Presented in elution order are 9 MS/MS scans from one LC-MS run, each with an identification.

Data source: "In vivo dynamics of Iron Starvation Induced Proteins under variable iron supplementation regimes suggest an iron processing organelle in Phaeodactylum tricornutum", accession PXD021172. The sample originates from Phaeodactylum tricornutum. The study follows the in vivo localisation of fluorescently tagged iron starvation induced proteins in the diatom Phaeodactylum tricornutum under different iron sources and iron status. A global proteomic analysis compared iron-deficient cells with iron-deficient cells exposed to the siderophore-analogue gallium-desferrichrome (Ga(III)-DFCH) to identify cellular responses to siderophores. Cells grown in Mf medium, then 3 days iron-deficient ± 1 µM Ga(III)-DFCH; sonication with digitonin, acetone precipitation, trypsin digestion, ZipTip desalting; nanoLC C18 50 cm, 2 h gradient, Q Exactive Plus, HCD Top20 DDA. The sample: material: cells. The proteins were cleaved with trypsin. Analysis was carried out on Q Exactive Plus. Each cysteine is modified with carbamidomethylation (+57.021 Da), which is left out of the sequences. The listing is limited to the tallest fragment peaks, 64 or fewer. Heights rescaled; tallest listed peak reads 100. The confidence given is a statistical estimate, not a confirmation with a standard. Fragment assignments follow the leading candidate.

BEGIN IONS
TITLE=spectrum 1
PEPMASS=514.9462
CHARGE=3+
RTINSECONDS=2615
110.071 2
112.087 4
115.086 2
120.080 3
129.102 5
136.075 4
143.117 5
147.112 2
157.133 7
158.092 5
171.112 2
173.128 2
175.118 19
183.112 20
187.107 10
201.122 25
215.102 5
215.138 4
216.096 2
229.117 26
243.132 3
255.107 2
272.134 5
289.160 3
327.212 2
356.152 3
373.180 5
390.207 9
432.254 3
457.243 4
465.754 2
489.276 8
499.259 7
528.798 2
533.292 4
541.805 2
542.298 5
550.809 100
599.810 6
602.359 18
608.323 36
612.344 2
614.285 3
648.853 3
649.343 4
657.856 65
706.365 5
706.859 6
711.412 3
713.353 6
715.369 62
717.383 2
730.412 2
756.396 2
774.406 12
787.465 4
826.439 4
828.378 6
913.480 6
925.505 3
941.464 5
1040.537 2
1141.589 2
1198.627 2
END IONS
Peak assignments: imm R-NH3 112.087; int GL-CO 143.117; y1-NH3 158.092; int GL 171.112; y1 175.118; int DV-CO 187.107; a2 201.122; int DV 215.102; int TN 216.096; b2 229.117; y2-NH3 272.134; y2 289.160; int GLR 327.212; y3-NH3 373.180; y3 390.207; y8-NH3^2 457.243; y8^2 465.754; y4 489.276; y10-H2O^2 541.805; y10-NH3^2 542.298; y10^2 550.809; y11-NH3^2 599.810; y5 602.359; y11^2 608.323; y12-H2O^2 648.853; y12-NH3^2 649.343; y12^2 657.856; y13-H2O^2 706.365; y13-NH3^2 706.859; y13^2 715.369; y6 717.383; y7-H2O 756.396; y7 774.406; b8 826.439; y8-NH3 913.480; b9 941.464
Candidate peptides:
1. LDVDGLRGDIVTNR (confidence 99%)
Intensity explained: 81%; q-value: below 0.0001; Measured neutral mass: 1541.817 Da

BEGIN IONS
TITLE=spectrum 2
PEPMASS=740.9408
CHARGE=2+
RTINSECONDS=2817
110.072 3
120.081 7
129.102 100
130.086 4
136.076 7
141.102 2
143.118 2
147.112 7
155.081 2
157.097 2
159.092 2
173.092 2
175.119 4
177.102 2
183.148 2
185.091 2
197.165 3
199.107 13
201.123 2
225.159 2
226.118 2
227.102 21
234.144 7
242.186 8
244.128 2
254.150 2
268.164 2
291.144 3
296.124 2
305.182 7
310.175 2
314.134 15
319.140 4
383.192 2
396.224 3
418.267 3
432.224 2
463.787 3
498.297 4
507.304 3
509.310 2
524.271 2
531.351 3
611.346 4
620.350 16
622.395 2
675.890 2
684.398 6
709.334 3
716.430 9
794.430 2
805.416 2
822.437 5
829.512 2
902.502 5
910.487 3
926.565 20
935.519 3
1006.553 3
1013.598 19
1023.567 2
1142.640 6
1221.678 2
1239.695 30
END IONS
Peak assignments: y1-H2O 129.102; y1-NH3 130.086; y1 147.112; int SP-CO 157.097; int SP 185.091; int PE-CO 199.107; b2-NH3 225.159; int PE 227.102; y2 234.144; b2 242.186; int PLG 268.164; int PES-H2O 296.124; y3 305.182; int PES 314.134; int PLGQ 396.224; y4 418.267; y9^2 463.787; y10-H2O^2 498.297; y10^2 507.304; int PLGQL 509.310; int PESPL 524.271; y5 531.351; y12-H2O^2 611.346; y12^2 620.350; int PLGQLL 622.395; y13-NH3^2 675.890; y13^2 684.398; y7 716.430; y8 829.512; y9 926.565; y10 1013.598; y11 1142.640; y12-H2O 1221.678; y12 1239.695
Candidate peptides:
1. IKPESPLGQLLASK (confidence 99%)
Intensity explained: 80%; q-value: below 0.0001; Measured neutral mass: 1479.867 Da

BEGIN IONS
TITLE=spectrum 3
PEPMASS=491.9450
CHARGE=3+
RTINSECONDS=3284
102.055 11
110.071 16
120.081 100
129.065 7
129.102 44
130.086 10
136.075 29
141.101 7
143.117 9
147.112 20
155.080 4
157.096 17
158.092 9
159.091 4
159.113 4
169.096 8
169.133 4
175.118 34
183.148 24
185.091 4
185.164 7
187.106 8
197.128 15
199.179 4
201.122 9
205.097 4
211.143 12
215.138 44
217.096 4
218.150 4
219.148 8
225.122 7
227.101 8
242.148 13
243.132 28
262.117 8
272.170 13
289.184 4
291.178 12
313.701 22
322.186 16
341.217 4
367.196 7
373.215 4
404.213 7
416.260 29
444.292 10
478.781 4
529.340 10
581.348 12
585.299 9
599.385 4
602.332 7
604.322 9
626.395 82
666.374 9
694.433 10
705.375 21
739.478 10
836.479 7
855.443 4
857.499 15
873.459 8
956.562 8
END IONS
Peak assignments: imm H 110.071; imm F 120.081; imm Y 136.075; a2 157.096; y1-NH3 158.092; y1 175.118; b2 185.091; y5^2 291.178; y4 444.292; y8^2 478.781; y5 581.348; y6 694.433; y7 857.499; y8 956.562
Candidate peptides:
1. SPFSVVYLHGLVR (confidence 99%)
Intensity explained: 31%; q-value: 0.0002; Measured neutral mass: 1472.813 Da

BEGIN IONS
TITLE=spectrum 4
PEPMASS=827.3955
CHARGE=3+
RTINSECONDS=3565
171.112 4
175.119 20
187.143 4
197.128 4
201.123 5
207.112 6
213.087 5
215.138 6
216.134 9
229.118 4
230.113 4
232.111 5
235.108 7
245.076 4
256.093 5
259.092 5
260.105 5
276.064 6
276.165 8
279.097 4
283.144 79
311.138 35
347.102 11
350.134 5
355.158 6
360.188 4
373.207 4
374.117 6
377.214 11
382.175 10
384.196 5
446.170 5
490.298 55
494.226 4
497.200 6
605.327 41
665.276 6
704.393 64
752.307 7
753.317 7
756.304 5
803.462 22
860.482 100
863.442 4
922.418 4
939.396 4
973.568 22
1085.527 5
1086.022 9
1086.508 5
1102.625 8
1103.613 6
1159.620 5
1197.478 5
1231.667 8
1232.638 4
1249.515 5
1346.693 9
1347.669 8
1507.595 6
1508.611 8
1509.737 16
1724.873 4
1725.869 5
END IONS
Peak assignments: int LG 171.112; y1 175.119; int IT-CO 187.143; int IT-H2O 197.128; int DI-CO 201.123; int YA-CO 207.112; int IT 215.138; int SK 216.134; int DI 229.118; int CV-CO 232.111; int YA 235.108; int DE 245.076; int EE 259.092; int CV 260.105; int DC 276.064; y2 276.165; int YD 279.097; a2 283.144; b2 311.138; int ADC 347.102; int YAD 350.134; y3-NH3 360.188; int DEE 374.117; y3 377.214; b3 382.175; int ADCV 446.170; y4 490.298; int SKYD 494.226; b4 497.200; y5 605.327; y6 704.393; b6 756.304; y7 803.462; y8 860.482; y9 973.568; y19^2 1085.527; y19^2 M+1 1086.022; y10 1102.625; y11 1231.667; b10 1249.515; y12 1346.693; b12 1507.595; b12 M+1 1508.611; y13 1509.737; y15 1724.873; y15 M+1 1725.869
Candidate peptides:
1. FYADCVSKYDEELGVVDITTR (confidence 99%)
Intensity explained: 87%; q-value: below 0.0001; Measured neutral mass: 2479.165 Da

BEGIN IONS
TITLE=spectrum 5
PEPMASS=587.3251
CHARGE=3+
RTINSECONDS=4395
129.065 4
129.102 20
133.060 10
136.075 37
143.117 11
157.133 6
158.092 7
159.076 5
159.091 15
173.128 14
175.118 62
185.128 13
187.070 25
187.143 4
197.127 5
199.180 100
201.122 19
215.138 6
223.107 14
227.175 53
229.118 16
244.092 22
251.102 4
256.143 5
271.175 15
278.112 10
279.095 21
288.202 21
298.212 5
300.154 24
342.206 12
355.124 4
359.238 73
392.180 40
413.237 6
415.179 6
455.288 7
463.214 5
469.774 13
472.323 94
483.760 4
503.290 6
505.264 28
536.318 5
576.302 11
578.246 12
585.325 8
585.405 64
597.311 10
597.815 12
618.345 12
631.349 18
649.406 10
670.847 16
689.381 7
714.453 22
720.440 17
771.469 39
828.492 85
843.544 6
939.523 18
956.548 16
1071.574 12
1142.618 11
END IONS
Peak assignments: imm Y 136.075; int LA-CO 157.133; y1-NH3 158.092; int AD-CO 159.076; y1 175.118; int LA 185.128; int AD 187.070; a2 199.180; int DL-CO 201.122; b2 227.175; int DL 229.118; int DQ 244.092; int YD-CO 251.102; y2-NH3 271.175; int YD 279.095; y2 288.202; int LLA 298.212; int DLA 300.154; y3 359.238; int IYD 392.180; int GELL 413.237; int DLAD 415.179; int YDLA 463.214; y9-H2O^2 469.774; y4 472.323; b4 505.264; y5 585.405; b5 618.345; b6 689.381; y6 714.453; y7 771.469; y8 828.492; y9-NH3 939.523; y9 956.548; y10 1071.574; y11 1142.618
Candidate peptides:
1. LIYDLADQGGELLALR (confidence 99%)
Intensity explained: 78%; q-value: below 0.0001; Measured neutral mass: 1758.953 Da

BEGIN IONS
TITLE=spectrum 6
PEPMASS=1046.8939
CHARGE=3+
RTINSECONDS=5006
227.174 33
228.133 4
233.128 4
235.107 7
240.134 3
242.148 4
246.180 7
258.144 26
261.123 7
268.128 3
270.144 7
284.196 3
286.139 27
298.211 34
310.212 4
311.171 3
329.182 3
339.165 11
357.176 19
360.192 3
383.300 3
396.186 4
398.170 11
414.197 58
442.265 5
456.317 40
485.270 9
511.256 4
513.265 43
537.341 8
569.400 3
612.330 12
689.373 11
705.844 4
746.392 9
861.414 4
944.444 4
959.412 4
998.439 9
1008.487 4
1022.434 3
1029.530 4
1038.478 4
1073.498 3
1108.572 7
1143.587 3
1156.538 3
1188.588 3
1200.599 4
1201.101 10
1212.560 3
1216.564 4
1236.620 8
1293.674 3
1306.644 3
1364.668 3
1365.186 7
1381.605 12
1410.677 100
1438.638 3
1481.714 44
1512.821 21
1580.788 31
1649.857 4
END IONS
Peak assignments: b2 227.174; int IGS-H2O 240.134; int AIG 242.148; y2 246.180; int IGS 258.144; b3 298.211; int PLV 310.212; int AIGS 329.182; y4 456.317; b6-H2O 537.341; y5 569.400; y22^2 1200.599; y22^2 M+1 1201.101; y13 1512.821; y14 1649.857
Candidate peptides:
1. LLAIGSLADAGSSFSVHPSWTATNWLPLVK (confidence 90%)
Intensity explained: 27%; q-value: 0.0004; Measured neutral mass: 3137.660 Da

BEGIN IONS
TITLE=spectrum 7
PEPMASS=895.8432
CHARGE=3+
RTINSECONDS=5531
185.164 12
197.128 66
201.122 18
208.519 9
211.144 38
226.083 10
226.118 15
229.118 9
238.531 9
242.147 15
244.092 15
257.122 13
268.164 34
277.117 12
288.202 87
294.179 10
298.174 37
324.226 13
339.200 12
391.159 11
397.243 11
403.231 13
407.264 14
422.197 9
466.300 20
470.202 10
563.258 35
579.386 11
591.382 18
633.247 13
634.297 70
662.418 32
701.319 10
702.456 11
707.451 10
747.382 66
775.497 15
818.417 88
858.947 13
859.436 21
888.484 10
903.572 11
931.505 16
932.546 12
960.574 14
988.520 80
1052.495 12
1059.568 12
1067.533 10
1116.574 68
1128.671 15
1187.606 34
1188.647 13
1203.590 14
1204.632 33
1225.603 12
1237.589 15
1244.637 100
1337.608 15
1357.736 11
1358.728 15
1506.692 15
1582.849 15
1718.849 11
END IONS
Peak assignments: int PV 197.128; b2 201.122; int IP 211.144; int GPA 226.118; int DL 229.118; int LQ 242.147; int GAGA 257.122; y2 288.202; int PVP 294.179; b3 298.174; int PII 324.226; int GPAI 339.200; b4 397.243; y3 403.231; int IPVP 407.264; int PIIAA 466.300; y4 563.258; int PIIAAL 579.386; int PVPIIA 591.382; y5 634.297; b7-H2O 702.456; y6 747.382; y7 818.417; y8 931.505; y9 988.520; y10 1059.568; y11 1116.574; y12 1187.606; y13 1244.637; y14 1357.736; y14 M+1 1358.728; y17 1582.849
Candidate peptides:
1. SIPVPIIAALQGPAIGAGAGLALACDLR (confidence 99%)
Intensity explained: 69%; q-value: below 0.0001; Measured neutral mass: 2684.508 Da

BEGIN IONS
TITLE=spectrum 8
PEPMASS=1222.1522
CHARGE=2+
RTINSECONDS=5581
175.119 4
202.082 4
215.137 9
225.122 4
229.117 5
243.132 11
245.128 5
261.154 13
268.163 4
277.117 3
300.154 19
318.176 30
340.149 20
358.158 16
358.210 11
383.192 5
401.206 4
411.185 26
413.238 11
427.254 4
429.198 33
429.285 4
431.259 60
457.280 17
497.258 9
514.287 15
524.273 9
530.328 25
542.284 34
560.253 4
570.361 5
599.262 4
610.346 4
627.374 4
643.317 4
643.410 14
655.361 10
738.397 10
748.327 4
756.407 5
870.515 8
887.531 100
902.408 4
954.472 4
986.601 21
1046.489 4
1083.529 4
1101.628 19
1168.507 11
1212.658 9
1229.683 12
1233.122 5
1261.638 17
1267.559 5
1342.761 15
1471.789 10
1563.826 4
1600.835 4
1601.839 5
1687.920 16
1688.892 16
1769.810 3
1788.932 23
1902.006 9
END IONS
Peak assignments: a2 215.137; b2-H2O 225.122; int LD 229.117; b2 243.132; int PF 245.128; y2 261.154; int LDA 300.154; y3 318.176; b3-H2O 340.149; b3 358.158; int PFL 358.210; b4-H2O 411.185; int LDAL 413.238; b4 429.198; y4 431.259; int VPFL 457.280; a5 514.287; b5-H2O 524.273; y5 530.328; b5 542.284; int PFLVL 570.361; y6 643.410; b6 655.361; b7-H2O 738.397; b7 756.407; y8-NH3 870.515; y8 887.531; b9-H2O 954.472; y9 986.601; b10-H2O 1083.529; y10 1101.628; y11-NH3 1212.658; y11 1229.683; y12 1342.761; y13 1471.789; y14 1600.835; y14 M+1 1601.839; y16 1788.932; y17 1902.006
Candidate peptides:
1. ELDALLTSEELQDVPFLVLGNK (confidence 99%)
Intensity explained: 81%; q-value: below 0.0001; Measured neutral mass: 2442.290 Da

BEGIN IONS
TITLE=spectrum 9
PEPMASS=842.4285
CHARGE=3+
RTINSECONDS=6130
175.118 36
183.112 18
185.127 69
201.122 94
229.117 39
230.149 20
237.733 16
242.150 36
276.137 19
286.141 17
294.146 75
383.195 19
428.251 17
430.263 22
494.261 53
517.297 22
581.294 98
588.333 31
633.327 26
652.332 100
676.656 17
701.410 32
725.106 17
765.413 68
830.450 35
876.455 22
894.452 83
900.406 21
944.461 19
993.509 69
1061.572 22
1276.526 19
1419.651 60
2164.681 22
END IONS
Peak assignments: int SL-H2O 183.112; b2 185.127; int SL 201.122; int DI 229.117; y2-CH4SO 230.149; b3 242.150; y2-H2O 276.137; y2 294.146; y4-CH4SO 430.263; y4 494.261; y5-CH4SO 517.297; y5 581.294; y6-CH4SO 588.333; b6 633.327; y6 652.332; y7-CH4SO 701.410; y7 765.413; y8-H2O 876.455; y8 894.452; y9 993.509; b14 1419.651
Candidate peptides:
1. ALGYDIGASLVEDDIVELASSLM[+15.9949]K (confidence 90%)
Intensity explained: 79%; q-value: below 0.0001; Measured neutral mass: 2524.264 Da